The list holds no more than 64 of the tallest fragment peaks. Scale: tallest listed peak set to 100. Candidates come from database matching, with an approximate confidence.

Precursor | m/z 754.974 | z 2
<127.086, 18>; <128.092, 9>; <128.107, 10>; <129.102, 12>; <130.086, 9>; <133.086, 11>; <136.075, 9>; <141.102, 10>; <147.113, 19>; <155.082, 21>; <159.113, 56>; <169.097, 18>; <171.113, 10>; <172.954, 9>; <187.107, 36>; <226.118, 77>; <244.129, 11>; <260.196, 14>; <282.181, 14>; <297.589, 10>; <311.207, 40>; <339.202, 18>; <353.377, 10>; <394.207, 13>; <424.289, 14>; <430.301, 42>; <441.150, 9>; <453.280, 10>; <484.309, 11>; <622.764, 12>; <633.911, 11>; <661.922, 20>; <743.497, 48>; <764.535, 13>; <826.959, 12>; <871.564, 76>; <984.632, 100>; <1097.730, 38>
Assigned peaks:
y9 984.632
b3-H2O 226.118
y8 871.564
a2 159.113
y7 743.497
y4 430.301
y10 1097.730
b2 187.107
int(GP) 155.082
y13^2+ 661.922
y1 147.113
int(GPAL) 339.202
int(GP-CO) 127.086
b2-H2O 169.097
int(PAL) 282.181
y2 260.196
b5-H2O 394.207
y1-H2O 129.102
b3 244.129
y9-NH3^2+ 484.309
int(LG) 171.113
y1-NH3 130.086
Rank 1: SVGPALLQSLLGLLK 0.99
Modifications: none
Calculated monoisotopic mass: 1507.9338 Da
Intensity explained: 77%
Bond coverage: 9 of 14
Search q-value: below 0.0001
Protein match: Nucleolar pre-ribosomal-associated protein 1 (Urb1, Q571H0)
Location: 947-961
Species: Mus musculus

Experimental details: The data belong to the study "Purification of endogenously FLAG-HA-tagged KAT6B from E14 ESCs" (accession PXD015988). The biological source of the sample is Mus musculus. The protein sample was treated with trypsin for digestion. Instrument: Orbitrap Fusion Lumos; fragmentation: HCD.